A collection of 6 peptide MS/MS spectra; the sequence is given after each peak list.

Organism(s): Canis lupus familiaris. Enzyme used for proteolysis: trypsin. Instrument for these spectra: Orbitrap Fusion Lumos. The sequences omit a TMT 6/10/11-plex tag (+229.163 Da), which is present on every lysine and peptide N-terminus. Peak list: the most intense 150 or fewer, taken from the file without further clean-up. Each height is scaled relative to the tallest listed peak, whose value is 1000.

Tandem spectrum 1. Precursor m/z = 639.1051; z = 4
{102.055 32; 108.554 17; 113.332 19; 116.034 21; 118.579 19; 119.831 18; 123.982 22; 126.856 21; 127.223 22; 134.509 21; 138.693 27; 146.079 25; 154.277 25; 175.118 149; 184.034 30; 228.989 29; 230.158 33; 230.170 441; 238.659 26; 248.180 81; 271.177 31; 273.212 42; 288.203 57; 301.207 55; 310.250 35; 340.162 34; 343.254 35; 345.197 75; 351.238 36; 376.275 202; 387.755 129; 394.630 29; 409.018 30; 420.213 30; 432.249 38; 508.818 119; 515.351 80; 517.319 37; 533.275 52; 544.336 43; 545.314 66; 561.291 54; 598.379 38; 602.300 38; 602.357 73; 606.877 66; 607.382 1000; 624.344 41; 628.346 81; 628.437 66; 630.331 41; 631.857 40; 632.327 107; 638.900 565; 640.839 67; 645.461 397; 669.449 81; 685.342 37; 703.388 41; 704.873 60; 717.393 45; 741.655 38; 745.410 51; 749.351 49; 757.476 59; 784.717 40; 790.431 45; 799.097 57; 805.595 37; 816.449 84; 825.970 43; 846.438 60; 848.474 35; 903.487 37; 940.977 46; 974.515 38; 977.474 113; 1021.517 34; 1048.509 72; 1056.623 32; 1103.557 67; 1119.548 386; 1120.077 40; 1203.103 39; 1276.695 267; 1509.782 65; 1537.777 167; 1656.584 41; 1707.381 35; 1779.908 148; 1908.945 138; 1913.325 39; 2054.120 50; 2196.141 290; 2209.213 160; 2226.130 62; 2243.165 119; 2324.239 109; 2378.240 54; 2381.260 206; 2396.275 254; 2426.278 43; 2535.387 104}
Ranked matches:
* DTSSESSKQELEELRK (confidence 0.99)
Peak annotations:
102.055	E immonium
230.170	tag ion
345.197	b1
376.275	y1
387.755	y4 2+
508.818	y6 2+
515.351	y2-NH3
533.275	b3
544.336	y9 3+
602.300	b4-H2O
602.357	y11 3+
628.437	y3-NH3
632.327	b8-NH3 2+
640.839	b8 2+
645.461	y3
703.388	y14 3+
704.873	b9 2+
749.351	b5
757.476	y4-NH3
1509.782	a10
1537.777	b10
1779.908	b12
1908.945	b13
2209.213	y15

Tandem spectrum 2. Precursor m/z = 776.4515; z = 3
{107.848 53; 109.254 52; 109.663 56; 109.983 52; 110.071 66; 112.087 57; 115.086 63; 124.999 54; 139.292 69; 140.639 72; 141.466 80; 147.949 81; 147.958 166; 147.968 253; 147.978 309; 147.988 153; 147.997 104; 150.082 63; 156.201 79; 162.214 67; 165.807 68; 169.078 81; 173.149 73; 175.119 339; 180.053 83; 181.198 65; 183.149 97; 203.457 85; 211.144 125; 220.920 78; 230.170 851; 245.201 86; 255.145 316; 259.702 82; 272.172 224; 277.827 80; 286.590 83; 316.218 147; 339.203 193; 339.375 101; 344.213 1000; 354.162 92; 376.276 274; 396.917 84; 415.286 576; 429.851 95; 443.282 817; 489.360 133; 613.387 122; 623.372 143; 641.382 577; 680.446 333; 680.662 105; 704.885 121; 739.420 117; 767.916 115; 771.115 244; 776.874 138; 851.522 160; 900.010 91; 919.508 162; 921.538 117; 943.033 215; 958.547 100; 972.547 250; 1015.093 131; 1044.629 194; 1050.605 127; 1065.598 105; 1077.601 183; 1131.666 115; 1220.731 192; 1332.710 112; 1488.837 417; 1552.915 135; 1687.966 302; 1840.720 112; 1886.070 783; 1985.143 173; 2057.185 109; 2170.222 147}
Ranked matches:
* NVPTPLQEASPQRPVVLPR (confidence 0.90)
Peak annotations:
112.087	R-NH3 immonium
175.119	y1
230.170	tag ion
255.145	y2-NH3
272.172	y2
316.218	a1
339.203	int. PLQ
344.213	b1
415.286	a2
443.282	b2
613.387	a4
623.372	b4-H2O
641.382	b4
680.446	y6
851.522	b6
943.033	y17 2+
1044.629	y9-NH3
1131.666	y10-NH3

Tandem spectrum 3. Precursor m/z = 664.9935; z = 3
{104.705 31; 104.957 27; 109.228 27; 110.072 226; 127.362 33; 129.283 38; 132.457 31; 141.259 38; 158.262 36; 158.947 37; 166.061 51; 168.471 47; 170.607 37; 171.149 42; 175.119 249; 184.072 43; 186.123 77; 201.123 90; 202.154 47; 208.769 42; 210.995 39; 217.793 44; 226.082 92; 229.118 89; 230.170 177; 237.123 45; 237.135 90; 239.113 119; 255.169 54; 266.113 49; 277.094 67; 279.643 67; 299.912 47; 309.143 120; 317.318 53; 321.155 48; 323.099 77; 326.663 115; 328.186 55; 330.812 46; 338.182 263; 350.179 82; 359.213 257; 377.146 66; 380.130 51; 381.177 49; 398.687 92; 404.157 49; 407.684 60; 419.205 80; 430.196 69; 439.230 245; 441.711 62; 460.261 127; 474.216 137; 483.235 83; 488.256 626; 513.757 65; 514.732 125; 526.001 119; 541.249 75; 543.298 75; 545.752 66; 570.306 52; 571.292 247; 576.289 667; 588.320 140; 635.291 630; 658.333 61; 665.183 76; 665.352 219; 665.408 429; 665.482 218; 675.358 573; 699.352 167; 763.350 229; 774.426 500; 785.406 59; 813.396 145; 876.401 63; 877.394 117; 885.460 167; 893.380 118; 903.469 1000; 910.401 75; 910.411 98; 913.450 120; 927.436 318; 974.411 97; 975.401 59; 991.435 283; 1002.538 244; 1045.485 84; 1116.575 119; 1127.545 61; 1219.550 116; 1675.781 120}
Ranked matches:
* EEM[+15.9949]QNNVEVVHTYR (confidence 0.99)
Peak annotations:
110.072	H immonium
175.119	y1
201.123	int. VE-CO
229.118	int. VE
230.170	tag ion
237.135	int. VH
239.113	int. HT
279.643	y4-H2O 2+
321.155	y2-NH3
328.186	int. VEV
338.182	y2
359.213	b1
439.230	y3
460.261	a2
488.256	b2
571.292	b3-CH4SO
576.289	y4
635.291	b3
658.333	y5-NH3
675.358	y5
699.352	b4-CH4SO
763.350	b4
774.426	y6
813.396	b5-CH4SO
877.394	b5
885.460	y7-H2O
903.469	y7
927.436	b6-CH4SO
974.411	b6-NH3
991.435	b6
1002.538	y8
1116.575	y9
1219.550	b8

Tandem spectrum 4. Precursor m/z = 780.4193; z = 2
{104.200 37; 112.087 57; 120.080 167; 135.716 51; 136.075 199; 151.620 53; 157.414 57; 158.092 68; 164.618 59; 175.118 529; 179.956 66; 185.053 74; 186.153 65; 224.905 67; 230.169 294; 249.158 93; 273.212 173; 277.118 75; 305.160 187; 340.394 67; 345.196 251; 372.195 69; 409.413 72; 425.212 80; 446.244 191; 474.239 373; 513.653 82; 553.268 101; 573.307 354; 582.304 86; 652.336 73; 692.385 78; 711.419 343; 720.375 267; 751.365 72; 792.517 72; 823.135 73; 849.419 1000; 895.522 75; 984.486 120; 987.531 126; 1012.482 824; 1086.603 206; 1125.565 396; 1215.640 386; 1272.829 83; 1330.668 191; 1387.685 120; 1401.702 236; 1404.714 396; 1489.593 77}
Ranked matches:
* DEVFEYIIFR (confidence 0.99)
Peak annotations:
112.087	R-NH3 immonium
120.080	F immonium
136.075	Y immonium
158.092	y1-NH3
175.118	y1
230.169	tag ion
277.118	int. FE
305.160	y2-NH3
345.196	b1
446.244	a2
474.239	b2
553.268	int. FEYI
573.307	b3
692.385	a4
711.419	y5
720.375	b4
849.419	b5
984.486	a6
987.531	y7
1012.482	b6
1086.603	y8
1125.565	b7
1215.640	y9

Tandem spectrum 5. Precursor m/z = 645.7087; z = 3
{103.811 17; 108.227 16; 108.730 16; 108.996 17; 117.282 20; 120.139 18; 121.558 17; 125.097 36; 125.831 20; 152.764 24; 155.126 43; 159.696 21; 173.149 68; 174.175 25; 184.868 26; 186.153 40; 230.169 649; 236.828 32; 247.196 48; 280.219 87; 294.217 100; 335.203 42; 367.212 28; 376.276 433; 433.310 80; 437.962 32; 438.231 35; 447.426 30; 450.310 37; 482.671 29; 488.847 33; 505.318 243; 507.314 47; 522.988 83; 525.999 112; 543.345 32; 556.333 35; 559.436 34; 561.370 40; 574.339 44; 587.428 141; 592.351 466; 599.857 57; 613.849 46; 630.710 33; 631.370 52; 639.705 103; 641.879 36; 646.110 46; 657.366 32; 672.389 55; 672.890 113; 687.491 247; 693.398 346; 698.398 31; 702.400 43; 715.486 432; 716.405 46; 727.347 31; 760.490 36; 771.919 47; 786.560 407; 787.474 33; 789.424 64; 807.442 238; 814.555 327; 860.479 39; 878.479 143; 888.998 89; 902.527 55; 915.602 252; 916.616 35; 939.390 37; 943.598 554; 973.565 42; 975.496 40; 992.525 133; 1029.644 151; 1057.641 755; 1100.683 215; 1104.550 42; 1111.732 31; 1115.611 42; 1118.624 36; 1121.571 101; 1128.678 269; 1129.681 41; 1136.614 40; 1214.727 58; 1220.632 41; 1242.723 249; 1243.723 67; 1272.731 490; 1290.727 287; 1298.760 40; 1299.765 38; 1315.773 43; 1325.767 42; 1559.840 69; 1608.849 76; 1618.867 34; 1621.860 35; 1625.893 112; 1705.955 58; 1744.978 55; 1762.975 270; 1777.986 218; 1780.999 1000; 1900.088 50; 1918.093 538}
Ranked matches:
* KQVENANTSEK (confidence 0.99)
Peak annotations:
230.169	tag ion
294.217	b1 2+
376.276	y1
505.318	y2
556.333	b6-NH3 2+
559.436	a1
574.339	y3-H2O
587.428	b1
592.351	y3
639.705	precursor-H2O 3+
672.389	b8 2+
687.491	a2
693.398	y4
715.486	b2
771.919	b10-NH3 2+
786.560	a3
789.424	y5-H2O
807.442	y5
814.555	b3
878.479	y6
915.602	a4
943.598	b4
975.496	y7-NH3
992.525	y7
1029.644	a5
1057.641	b5
1100.683	a6
1121.571	y8
1128.678	b6
1129.681	b6 M+1
1214.727	a7
1220.632	y9
1242.723	b7
1243.723	b7 M+1
1325.767	b8-H2O
1559.840	b10

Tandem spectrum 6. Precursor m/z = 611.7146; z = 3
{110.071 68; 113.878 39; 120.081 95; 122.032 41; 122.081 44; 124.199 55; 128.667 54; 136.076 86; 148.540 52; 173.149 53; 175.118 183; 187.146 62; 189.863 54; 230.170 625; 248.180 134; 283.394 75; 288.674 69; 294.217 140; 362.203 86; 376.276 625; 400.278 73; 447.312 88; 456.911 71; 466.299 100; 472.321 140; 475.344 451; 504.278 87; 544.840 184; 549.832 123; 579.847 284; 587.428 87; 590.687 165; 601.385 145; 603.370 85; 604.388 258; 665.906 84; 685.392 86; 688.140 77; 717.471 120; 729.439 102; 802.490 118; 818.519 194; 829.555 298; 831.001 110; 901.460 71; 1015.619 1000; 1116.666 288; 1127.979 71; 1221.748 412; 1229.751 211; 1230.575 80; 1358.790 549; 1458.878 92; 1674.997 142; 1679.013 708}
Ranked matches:
* KLEADTLEVK (confidence 0.99)
Peak annotations:
230.170	tag ion
294.217	b1 2+
376.276	y1
475.344	y2
549.832	b6-H2O 2+
587.428	b1
604.388	y3
717.471	y4
729.439	b9 2+
818.519	y5
829.555	b3
1015.619	b5
1116.666	b6
1229.751	b7
1358.790	b8